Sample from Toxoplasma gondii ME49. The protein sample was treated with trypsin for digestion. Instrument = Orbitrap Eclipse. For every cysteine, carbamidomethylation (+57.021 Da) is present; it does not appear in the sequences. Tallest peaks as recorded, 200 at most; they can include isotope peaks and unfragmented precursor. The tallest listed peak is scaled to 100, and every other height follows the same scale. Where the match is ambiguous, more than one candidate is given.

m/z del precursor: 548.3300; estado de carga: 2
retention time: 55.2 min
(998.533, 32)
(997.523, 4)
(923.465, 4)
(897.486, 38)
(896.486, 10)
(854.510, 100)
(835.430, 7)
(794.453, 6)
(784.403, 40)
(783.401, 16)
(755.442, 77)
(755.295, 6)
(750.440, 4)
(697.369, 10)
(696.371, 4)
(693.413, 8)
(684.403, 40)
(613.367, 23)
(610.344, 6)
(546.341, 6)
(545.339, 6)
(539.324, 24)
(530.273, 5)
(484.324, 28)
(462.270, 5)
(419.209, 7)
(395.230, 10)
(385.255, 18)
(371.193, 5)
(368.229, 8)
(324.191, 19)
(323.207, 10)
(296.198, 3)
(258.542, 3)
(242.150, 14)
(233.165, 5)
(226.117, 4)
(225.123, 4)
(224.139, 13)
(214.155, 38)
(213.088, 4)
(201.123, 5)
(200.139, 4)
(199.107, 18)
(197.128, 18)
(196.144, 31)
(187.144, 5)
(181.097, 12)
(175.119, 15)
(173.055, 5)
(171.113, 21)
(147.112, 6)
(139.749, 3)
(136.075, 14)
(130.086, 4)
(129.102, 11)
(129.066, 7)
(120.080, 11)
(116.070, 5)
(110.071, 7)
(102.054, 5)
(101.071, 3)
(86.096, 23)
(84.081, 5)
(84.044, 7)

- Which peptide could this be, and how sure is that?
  {"QIVAAEVPLR": "99%"}

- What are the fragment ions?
  84.044 imm(E-18), 86.096 imm(L/I), 101.071 a1, 102.054 imm(E), 171.113 int VA, 175.119 y1, 197.128 int VP, 214.155 a2, 224.139 b2-18, 225.123 b2-17, 242.150 b2, 323.207 b3-18, 324.191 b3-17, 368.229 y3-17, 371.193 int VAAE, 385.255 y3, 395.230 b4-17, 484.324 y4, 539.324 prec-18(2+), 613.367 y5, 684.403 y6, 755.442 y7, 854.510 y8

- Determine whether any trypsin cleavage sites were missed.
  Count: 0.

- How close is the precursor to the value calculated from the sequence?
  +0.6 ppm, based on a calculated m/z of 548.3297.

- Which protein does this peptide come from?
  Transmembrane protein (TGME49_254470, S8GT06), residues 369 to 378.

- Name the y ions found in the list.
  y1, y3, y4, y5, y6, y7 and y8.